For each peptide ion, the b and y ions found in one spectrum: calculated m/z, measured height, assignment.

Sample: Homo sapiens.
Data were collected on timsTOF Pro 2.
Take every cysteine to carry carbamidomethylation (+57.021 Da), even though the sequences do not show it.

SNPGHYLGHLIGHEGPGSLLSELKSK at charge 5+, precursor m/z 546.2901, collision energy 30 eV
346.203		12.30 = y6²⁺
362.240		22.40 = y3
402.745		34.69 = y7²⁺
475.324		28.08 = y4
579.840		42.90 = y11²⁺
604.366		38.79 = y5
608.351		27.12 = y12²⁺
691.398		100.00 = y6
741.402		3.78 = y14²⁺
756.871		42.90 = b14²⁺
804.483		32.81 = y7
826.384		36.60 = b8
826.454		20.51 = y16²⁺
882.996		15.14 = y17²⁺
917.567		34.06 = y8
951.526		27.76 = y18²⁺
1004.599		28.71 = y9
1019.019		21.45 = b20²⁺
1036.579		17.03 = y20²⁺
1061.620		32.81 = y10
1215.694		31.23 = y12

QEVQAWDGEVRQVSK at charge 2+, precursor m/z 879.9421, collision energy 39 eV
357.177		41.41 = b3
556.273		100.00 = b5
617.373		8.59 = y5
716.441		54.69 = y6
742.352		50.00 = b6
845.484		25.78 = y7
857.379		61.72 = b7
1017.532		73.44 = y9
1043.443		40.62 = b9
1142.511		38.28 = b10
1203.612		39.84 = y10
1402.707		60.16 = y12
1426.671		37.50 = b12
1525.739		57.81 = b13

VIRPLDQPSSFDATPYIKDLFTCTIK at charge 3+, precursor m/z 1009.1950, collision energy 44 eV
369.261		85.21 = b3
563.302		76.32 = y9²⁺
619.844		61.47 = y10²⁺
622.323		73.34 = y5
694.425		65.19 = b6
713.870		68.90 = b13²⁺
749.902		65.92 = y12²⁺
764.394		51.86 = b14²⁺
769.391		70.36 = y6
800.426		100.00 = y13²⁺
812.920		37.04 = b15²⁺
822.483		45.92 = b7
997.502		36.30 = y8
1006.568		51.12 = b9
1010.508		91.85 = y17²⁺
1125.597		50.39 = y9
1355.695		60.01 = b12
1426.733		39.26 = b13

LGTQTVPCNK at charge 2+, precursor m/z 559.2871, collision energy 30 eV
261.156		32.10 = y2
272.160		32.57 = b3
421.186		36.74 = y3
501.267		54.39 = b5
518.239		100.00 = y4
600.335		30.22 = b6
617.308		54.39 = y5
718.355		63.72 = y6
846.414		33.50 = y7
857.419		54.88 = b8
947.461		24.18 = y8
1004.483		26.98 = y9

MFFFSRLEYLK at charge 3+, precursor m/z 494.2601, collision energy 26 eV
260.197		20.64 = y2
528.298		43.77 = y8²⁺
552.303		33.45 = y4
601.832		63.72 = y9²⁺
675.366		100.00 = y10²⁺
908.520		44.12 = y7
1055.588		19.57 = y8
1202.657		22.06 = y9

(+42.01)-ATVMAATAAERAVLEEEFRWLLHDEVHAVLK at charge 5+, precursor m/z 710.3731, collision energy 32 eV
314.171		67.19 = b3
445.212		16.41 = b4
516.249		47.66 = b5
524.283		39.84 = y9²⁺
567.361		67.19 = y5
795.472		42.19 = y7
910.499		54.69 = y8
1045.023		100.00 = b19²⁺
1047.558		38.28 = y9

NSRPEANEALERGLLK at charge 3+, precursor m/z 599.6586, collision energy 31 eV
293.705		23.44 = y5²⁺
328.162		16.53 = b6²⁺
358.183		29.69 = b3
385.183		23.44 = b7²⁺
414.769		20.54 = y7²⁺
430.302		10.43 = y4
449.704		65.97 = b8²⁺
450.287		27.44 = y8²⁺
485.223		17.49 = b9²⁺
514.809		12.84 = y9²⁺
571.830		18.30 = y10²⁺
584.279		20.23 = b5
586.404		24.88 = y5
606.286		12.20 = b11²⁺
607.349		20.54 = y11²⁺
655.316		22.79 = b6
684.337		19.26 = b12²⁺
712.847		16.05 = b13²⁺
715.446		34.18 = y6
720.396		12.84 = y13²⁺
769.359		54.74 = b7
769.390		72.85 = b14²⁺
825.932		100.00 = b15²⁺
828.530		70.17 = y7
841.963		16.21 = y15²⁺
898.401		17.49 = b8
899.567		25.37 = y8
969.438		11.40 = b9
1028.610		10.27 = y9
1082.522		10.60 = b10
1142.653		9.31 = y10
1211.565		16.37 = b11

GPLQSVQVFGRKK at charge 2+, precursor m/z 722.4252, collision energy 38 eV
268.166		100.00 = b3
396.224		59.86 = b4
483.256		6.37 = b5
488.330		68.16 = y4
635.399		89.16 = y5
734.467		57.32 = y6
862.526		54.79 = y7
961.594		21.02 = y8
1048.626		38.21 = y9
1169.643		70.07 = b11
1176.685		43.31 = y10
1289.769		17.83 = y11
1297.738		49.68 = b12

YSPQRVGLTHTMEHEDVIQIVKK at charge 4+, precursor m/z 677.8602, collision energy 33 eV
251.103		41.72 = b2
374.276		57.71 = y3
414.289		50.88 = y7²⁺
487.360		38.28 = y4
570.301		73.73 = b10²⁺
604.854		82.28 = y10²⁺
615.419		100.00 = y5
620.825		70.85 = b11²⁺
686.346		58.30 = b12²⁺
728.503		48.56 = y6
734.895		58.84 = y12²⁺
750.867		37.72 = b13²⁺
785.419		44.58 = y13²⁺
819.396		56.01 = b14²⁺
827.571		18.86 = y7
853.948		72.56 = y14²⁺
904.472		64.01 = y15²⁺
941.431		61.13 = b16²⁺
942.598		42.85 = y8
990.965		56.59 = b17²⁺
1047.507		29.15 = b18²⁺
1071.641		5.14 = y9
1111.537		34.86 = b19²⁺

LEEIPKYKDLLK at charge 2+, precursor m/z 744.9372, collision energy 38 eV
372.177		85.89 = b3
616.403		84.72 = y5
1004.614		100.00 = y8
1117.698		60.01 = y9
1229.678		44.70 = b10
1246.741		52.93 = y10

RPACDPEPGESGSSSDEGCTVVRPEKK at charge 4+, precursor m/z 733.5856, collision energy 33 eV
490.716		85.45 = b9²⁺
555.238		80.91 = b10²⁺
600.256		72.71 = b5
796.391		71.83 = y14²⁺
826.351		100.00 = b7
911.934		67.29 = y17²⁺
1053.492		48.19 = y20²⁺
1109.468		75.44 = b10

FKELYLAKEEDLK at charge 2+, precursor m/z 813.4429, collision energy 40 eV
260.197		48.41 = y2
276.171		19.10 = b2
375.224		49.05 = y3
405.213		72.61 = b3
504.266		35.03 = y4
518.297		71.34 = b4
681.361		100.00 = b5
794.445		42.04 = b6
832.441		64.99 = y7
865.482		86.62 = b7
945.525		33.76 = y8
993.577		36.30 = b8
1108.589		12.74 = y9
1122.619		45.21 = b9
1221.672		38.21 = y10
1350.715		23.57 = y11
1366.689		54.79 = b11
1478.810		38.21 = y12
1479.773		5.73 = b12

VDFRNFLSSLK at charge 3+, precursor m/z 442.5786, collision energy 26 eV
347.229		63.09 = y3
434.261		30.37 = y4
482.782		55.13 = y8²⁺
518.272		38.31 = b4
547.345		30.37 = y5
556.317		38.31 = y9²⁺
613.830		100.00 = y10²⁺
632.315		31.79 = b5
779.383		30.37 = b6
808.456		35.52 = y7

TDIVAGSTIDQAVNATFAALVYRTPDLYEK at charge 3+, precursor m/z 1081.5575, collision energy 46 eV
330.166		53.17 = b3
429.234		79.74 = b4
439.219		63.28 = y3
500.271		93.02 = b5
552.303		63.28 = y4
557.293		41.77 = b6
592.801		48.10 = y9²⁺
644.325		12.66 = b7
769.914		100.00 = y13²⁺
858.457		32.91 = b9
893.972		90.53 = y15²⁺
973.484		67.09 = b10
986.512		53.17 = y17²⁺
1036.047		52.54 = y18²⁺
1071.565		63.92 = y19²⁺
1101.542		36.72 = b11
1135.594		52.54 = y20²⁺
1172.579		44.31 = b12
1193.108		83.54 = y21²⁺
1249.650		65.19 = y22²⁺
1300.174		48.10 = y23²⁺
1343.690		47.46 = y24²⁺
1372.201		51.90 = y25²⁺
1385.691		34.81 = b14
1407.719		62.65 = y26²⁺
1457.253		41.14 = y27²⁺